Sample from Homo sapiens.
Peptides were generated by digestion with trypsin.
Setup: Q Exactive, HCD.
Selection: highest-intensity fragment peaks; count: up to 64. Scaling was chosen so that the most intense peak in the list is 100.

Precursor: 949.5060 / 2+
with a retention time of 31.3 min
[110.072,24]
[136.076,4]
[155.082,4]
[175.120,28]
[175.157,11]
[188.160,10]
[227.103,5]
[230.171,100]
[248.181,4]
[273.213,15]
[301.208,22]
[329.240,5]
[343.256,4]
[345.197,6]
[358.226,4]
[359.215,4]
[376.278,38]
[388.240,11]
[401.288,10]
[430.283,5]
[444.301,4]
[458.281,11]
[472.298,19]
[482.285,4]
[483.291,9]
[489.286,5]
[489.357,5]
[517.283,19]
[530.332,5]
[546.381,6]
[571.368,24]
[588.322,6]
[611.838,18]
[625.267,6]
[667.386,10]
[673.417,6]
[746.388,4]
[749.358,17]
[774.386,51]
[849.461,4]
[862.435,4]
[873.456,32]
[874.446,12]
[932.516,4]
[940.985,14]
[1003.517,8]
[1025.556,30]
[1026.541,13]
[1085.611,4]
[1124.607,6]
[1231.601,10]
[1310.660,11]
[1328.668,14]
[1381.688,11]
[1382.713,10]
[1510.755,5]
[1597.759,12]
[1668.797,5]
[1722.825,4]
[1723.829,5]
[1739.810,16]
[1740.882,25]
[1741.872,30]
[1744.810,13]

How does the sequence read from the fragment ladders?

The 2+ precursor at m/z 949.5060 corresponds to a neutral mass of 1896.997 Da.

y fragments, read from the C-terminus, starting with one water and one proton (19.018):
y1 175.120: +156.102 = R
y3 401.288: +226.168 = a mass that would fit L/I + L/I
y4 530.332: +129.044 = E
y5 667.386: +137.054 = H
y? 1025.556: +358.170 = an unresolved gap
y? 1510.755: +485.199 = an unresolved gap
From the final y ion to the full peptide (MH+): 387.25 = possibly A + S, or G + T, after taking off the terminal +229.16

Here is the b series, read from the N-terminus and starting from a proton (1.007):
b1 301.208: +300.201 = A with the terminal +229.16
b2 388.240: +87.032 = S
b3 517.283: +129.043 = E
b4 588.322: +71.039 = A
b? 774.386: +186.064 = possibly W, or A + D, or E + G
b? 873.456: +99.070 = V
b? 1231.601: +358.145 = an unresolved gap

These singly charged ions give only part of the sequence: (tmt)-ASEA<186.064>V<358.145>HE<226.168>R.

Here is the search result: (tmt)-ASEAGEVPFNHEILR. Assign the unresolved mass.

GE accounts for the 186.064 gap (calc. 186.064).
PFN accounts for the 358.145 gap (calc. 358.164).
IL accounts for the 226.168 gap (calc. 226.168).
The whole peptide comes to 1896.990 Da, against 1896.997 measured.

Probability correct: 0.99
Peak labels: {"imm H": 110.072, "y1": 175.120, "cleaved tag": 230.171, "a1": 273.213, "b1": 301.208, "b2": 388.240, "y3": 401.288, "a3": 489.286, "b3": 517.283, "y4": 530.332, "b4": 588.322, "y5": 667.386, "a6": 746.388, "b12++": 749.358, "b6": 774.386, "b14++": 862.435, "b7": 873.456, "parent-NH3++": 940.985, "y8": 1025.556, "b10": 1231.601, "y13": 1510.755}